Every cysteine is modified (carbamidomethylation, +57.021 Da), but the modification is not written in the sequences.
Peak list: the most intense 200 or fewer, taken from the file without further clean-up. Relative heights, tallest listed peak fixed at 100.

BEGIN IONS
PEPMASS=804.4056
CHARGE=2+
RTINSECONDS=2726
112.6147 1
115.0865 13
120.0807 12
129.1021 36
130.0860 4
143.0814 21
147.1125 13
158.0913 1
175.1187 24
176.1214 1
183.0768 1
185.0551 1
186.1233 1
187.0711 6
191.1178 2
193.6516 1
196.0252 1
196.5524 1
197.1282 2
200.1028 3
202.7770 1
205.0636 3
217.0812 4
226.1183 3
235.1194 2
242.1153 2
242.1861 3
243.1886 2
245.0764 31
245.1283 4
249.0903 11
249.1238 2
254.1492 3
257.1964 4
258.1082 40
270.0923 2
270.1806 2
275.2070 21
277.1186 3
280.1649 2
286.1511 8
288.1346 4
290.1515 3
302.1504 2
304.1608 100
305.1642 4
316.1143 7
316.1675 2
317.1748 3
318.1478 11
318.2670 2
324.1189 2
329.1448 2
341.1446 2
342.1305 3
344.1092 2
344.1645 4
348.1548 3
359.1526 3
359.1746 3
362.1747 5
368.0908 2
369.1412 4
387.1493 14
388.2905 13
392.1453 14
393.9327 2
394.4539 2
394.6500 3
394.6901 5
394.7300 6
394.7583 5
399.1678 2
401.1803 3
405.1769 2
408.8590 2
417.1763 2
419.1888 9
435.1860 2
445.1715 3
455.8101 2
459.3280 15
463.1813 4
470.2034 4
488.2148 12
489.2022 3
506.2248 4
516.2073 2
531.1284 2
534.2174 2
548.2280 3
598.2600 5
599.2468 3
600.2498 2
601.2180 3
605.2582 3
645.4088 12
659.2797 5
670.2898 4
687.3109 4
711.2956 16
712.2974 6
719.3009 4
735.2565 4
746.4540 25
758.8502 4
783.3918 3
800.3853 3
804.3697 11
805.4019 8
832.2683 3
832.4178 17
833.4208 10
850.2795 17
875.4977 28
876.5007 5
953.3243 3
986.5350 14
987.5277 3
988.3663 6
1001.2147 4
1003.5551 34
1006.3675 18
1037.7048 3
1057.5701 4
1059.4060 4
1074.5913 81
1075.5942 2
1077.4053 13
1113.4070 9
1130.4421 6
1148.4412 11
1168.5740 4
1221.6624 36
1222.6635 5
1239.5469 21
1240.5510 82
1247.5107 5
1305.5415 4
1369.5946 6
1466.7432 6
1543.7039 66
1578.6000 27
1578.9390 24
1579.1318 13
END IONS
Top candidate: AADEFAQETWAIKK (confidence 99%)
Modified residues: none; Monoisotopic mass: 1606.7991 Da; Mass error: -1.5 ppm; Intensity explained: 39%; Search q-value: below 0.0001; Taxon: Schistosoma mansoni; Precursor neutral mass: 1606.797 Da; Order not fixed by the main ion series: none
Ion assignments: 115.0865 -> a2, 120.0807 -> immonium F, 129.1021 -> y1-18, 130.0860 -> y1-17, 143.0814 -> b2, 147.1125 -> y1, 257.1964 -> y2-18, 258.1082 -> b3, 275.2070 -> y2, 316.1143 -> internal ADE, 329.1448 -> internal AQE, 348.1548 -> internal EFA, 359.1526 -> a4, 369.1412 -> b4-18, 387.1493 -> b4, 388.2905 -> y3, 392.1453 -> internal DEF, 399.1678 -> internal ETW-18, 417.1763 -> internal ETW, 459.3280 -> y4, 463.1813 -> internal ADEF, 488.2148 -> internal ETWA, 506.2248 -> a5, 516.2073 -> b5-18, 534.2174 -> b5, 605.2582 -> b6, 645.4088 -> y5, 746.4540 -> y6, 875.4977 -> y7, 876.5007 -> y7 M+1, 986.5350 -> y8-17, 1003.5551 -> y8, 1057.5701 -> y9-17, 1074.5913 -> y9, 1075.5942 -> y9 M+1, 1221.6624 -> y10, 1222.6635 -> y10 M+1

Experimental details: The sample comes from Schistosoma mansoni. Sample details: material: esophageal fragment of adult worm; time: adult, 45 days after mouse infection. The proteins were cleaved with trypsin. MS used: Q Exactive HF.